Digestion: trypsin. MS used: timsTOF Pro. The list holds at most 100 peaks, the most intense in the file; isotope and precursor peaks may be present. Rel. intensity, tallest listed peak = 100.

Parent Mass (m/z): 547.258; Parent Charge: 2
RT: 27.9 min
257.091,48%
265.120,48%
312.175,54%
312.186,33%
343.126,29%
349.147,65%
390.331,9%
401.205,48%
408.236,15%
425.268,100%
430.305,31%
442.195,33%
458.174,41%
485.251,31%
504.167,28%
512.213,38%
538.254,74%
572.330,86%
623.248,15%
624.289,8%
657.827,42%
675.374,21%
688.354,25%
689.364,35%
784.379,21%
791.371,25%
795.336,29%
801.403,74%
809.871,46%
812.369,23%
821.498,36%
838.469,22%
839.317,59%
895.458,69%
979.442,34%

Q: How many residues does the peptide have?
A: 8 residues.

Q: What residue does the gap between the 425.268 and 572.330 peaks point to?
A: Observed difference: 147.062. Matching residue: phenylalanine (F). Residue mass: 147.068.

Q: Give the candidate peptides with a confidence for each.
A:
* EYNDFIHR (prob. 0.99)

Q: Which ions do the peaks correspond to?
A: 425.268 y_3, 572.330 y_4, 538.254 parent-18^2, 801.403 y_6, 312.175 y_2, 265.120 a_2, 401.205 y_6^2, 504.167 b_4-18, 784.379 y_6-17, 408.236 y_3-17

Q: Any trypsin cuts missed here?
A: There are none.

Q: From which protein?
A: Methyl-accepting chemotaxis protein (BKM63_17655, A0A1J7BPP7), residues 219 to 226; number of other genes with the same peptide: 1.